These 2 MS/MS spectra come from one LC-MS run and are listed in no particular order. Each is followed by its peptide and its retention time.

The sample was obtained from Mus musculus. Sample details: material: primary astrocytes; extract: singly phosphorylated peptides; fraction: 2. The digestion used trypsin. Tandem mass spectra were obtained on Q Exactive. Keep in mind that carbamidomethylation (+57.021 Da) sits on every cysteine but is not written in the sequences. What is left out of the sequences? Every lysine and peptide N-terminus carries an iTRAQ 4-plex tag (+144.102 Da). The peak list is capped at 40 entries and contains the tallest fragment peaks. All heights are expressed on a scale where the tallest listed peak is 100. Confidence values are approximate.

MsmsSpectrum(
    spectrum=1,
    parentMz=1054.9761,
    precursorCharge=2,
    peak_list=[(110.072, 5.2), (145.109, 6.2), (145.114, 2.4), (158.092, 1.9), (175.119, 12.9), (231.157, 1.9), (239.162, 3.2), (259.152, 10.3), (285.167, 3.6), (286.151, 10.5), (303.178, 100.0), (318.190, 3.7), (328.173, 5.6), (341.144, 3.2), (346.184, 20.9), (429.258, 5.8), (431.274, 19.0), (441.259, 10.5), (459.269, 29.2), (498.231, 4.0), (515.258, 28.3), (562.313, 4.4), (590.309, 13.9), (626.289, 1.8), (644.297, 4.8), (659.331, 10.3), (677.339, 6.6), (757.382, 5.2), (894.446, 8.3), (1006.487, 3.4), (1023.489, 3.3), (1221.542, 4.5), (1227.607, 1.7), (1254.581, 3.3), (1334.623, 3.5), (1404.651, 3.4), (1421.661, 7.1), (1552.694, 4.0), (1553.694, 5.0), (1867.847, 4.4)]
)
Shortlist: {"NSLMSLS[+79.9663]EEHLEPDQR": "confident"}
Matched peaks: 110.072 is Imm-H, 145.109 is intact tag, 158.092 is y1-NH3, 175.119 is y1, 231.157 is a1, 259.152 is b1, 285.167 is y2-H2O, 286.151 is y2-NH3, 303.178 is y2, 318.190 is a2, 328.173 is b2-H2O, 341.144 is int. PDQ, 346.184 is b2, 431.274 is a3, 441.259 is b3-H2O, 459.269 is b3, 498.231 is y4-NH3, 515.258 is y4, 562.313 is a4, 590.309 is b4, 626.289 is y5-H2O, 644.297 is y5, 659.331 is b5-H2O, 677.339 is b5, 757.382 is y6, 894.446 is y7, 1023.489 is y8, 1221.542 is y10-H3PO4, 1254.581 is b10-H3PO4, 1334.623 is y11-H3PO4, 1421.661 is y12-H3PO4, 1552.694 is y13-H3PO4, 1553.694 is y13-H3PO4 13C
RT (min): 108.5

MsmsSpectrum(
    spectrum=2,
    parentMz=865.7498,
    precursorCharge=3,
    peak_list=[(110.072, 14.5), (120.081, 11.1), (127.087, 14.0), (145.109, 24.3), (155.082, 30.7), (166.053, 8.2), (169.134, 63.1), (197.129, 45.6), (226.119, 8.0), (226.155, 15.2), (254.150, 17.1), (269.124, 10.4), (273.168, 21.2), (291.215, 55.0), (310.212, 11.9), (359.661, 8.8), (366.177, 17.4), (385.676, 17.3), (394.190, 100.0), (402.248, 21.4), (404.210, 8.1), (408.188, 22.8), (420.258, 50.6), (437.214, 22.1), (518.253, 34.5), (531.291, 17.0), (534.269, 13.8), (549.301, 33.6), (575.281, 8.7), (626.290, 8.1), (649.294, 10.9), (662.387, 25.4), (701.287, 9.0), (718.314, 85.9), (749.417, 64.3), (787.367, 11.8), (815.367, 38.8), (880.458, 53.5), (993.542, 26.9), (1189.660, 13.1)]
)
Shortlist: {"QMNMS[+79.9663]PPPGNAGPVIMSLEEK": "confident"}
Matched peaks: 127.087 is int. PG-CO, 145.109 is intact tag, 155.082 is int. PG, 169.134 is int. PV-CO, 197.129 is int. PV, 226.119 is int. AGP, 254.150 is int. GPV, 269.124 is int. PGN, 273.168 is b1, 291.215 is y1, 310.212 is int. PVI, 366.177 is int. PPGN, 402.248 is y2-H2O, 404.210 is b2, 420.258 is y2, 437.214 is int. PPGNA, 518.253 is b3, 531.291 is y3-H2O, 534.269 is int. PPPGNA, 549.301 is y3, 649.294 is b4, 662.387 is y4, 718.314 is b5-H3PO4, 749.417 is y5, 815.367 is b6-H3PO4, 880.458 is y6, 993.542 is y7, 1189.660 is y9
RT (min): 146.1